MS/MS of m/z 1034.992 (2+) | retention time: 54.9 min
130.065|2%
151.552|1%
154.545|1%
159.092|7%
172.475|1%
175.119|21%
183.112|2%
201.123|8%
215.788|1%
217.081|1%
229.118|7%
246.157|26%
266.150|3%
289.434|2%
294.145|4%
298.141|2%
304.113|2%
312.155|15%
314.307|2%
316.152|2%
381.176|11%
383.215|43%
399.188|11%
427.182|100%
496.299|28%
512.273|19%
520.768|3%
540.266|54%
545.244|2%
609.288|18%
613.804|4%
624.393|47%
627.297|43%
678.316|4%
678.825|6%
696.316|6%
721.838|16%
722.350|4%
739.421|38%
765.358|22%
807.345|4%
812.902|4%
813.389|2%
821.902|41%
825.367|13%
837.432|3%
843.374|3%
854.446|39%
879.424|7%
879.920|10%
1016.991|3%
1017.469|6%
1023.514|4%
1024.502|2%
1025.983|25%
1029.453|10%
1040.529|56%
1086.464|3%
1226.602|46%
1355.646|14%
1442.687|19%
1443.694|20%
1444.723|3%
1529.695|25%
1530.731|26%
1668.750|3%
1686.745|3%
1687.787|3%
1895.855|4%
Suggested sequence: [Gln->pyro-Glu]-QSLDLSSEWWDDKLHAR
Est. probability: 99%
Could also be: -
Mods: cyclisation to pyroglutamate on the N-terminus
Theoretical neutral mass: 2067.9650 Da
Share of listed intensity explained: 90%
Cleavages seen: 14 of 16
Protein: Breast cancer metastasis-suppressor 1 (BRMS1, Q9HCU9)
Protein positions: 172-188
Neutral mass: 2067.969 Da
Order taken from the database: Q1-L3
Ion assignments:
  159.09 imm(W)
  175.12 y1
  183.11 internal SL-H2O
  201.12 internal SL
  217.08 internal SE
  229.12 internal LD
  246.16 y2
  294.15 b3-H2O
  298.14 internal SLD-H2O
  304.11 internal SSE
  312.16 b3
  316.15 internal SLD
  383.22 y3
  399.19 a4
  427.18 b4
  496.30 y4
  512.27 a5
  520.77 y8++
  540.27 b5
  609.29 b6-H2O
  613.80 y9++
  624.39 y5
  627.30 b6
  696.32 b7-H2O
  721.84 y11++
  739.42 y6
  765.36 y12++
  812.90 y13-H2O++
  813.39 y13-NH3++
  821.90 y13++
  825.37 b8-H2O
  843.37 b8
  854.45 y7
  879.42 y14++
  879.92 y14++ 13C
  1025.98 precursor-H2O++
  1029.45 b9
  1040.53 y8
  1226.60 y9
  1355.65 y10
  1442.69 y11
  1443.69 y11 13C
  1529.70 y12
  1668.75 b14-H2O
  1686.75 b14

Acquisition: The sample derives from Homo sapiens. Protease used: trypsin. Fragmentation | HCD.